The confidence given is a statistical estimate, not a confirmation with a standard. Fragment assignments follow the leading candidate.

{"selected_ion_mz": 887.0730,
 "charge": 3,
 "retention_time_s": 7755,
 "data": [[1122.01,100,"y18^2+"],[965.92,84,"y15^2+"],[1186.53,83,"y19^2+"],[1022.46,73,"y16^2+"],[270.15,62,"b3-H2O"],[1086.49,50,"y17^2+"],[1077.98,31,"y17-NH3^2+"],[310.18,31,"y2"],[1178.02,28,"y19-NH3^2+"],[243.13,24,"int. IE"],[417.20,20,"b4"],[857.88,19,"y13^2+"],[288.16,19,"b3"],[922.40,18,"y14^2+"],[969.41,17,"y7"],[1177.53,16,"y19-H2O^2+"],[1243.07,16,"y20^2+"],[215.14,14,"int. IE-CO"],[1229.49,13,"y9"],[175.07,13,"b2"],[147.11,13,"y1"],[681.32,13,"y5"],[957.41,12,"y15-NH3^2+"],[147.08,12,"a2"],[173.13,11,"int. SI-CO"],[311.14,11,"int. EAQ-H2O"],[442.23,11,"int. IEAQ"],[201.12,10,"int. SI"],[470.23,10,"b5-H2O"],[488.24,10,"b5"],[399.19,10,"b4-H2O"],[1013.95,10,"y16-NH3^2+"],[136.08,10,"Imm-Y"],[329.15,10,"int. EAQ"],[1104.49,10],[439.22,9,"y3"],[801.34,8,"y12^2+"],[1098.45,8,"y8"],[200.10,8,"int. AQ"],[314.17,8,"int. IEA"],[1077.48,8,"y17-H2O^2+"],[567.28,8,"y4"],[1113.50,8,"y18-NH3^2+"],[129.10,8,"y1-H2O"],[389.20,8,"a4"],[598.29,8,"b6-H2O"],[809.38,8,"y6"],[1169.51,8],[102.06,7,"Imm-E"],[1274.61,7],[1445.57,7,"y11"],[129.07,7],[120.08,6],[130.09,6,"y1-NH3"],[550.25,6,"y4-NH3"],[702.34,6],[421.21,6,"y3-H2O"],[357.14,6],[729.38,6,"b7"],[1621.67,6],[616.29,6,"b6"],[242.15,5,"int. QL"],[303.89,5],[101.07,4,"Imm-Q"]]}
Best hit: SSIEAQLSELRSEMEC[+57.0215]QNQEYK [confident]
Modified residues: carbamidomethylation on C16; Formula: C108H175N31O43S2; Intensity explained: 95%; Protein match: Keratin, type I cytoskeletal 13 (KRT13, P13646); Species: Homo sapiens; Measured neutral mass: 2658.197 Da

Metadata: Source organism: Homo sapiens. Frag. method: HCD.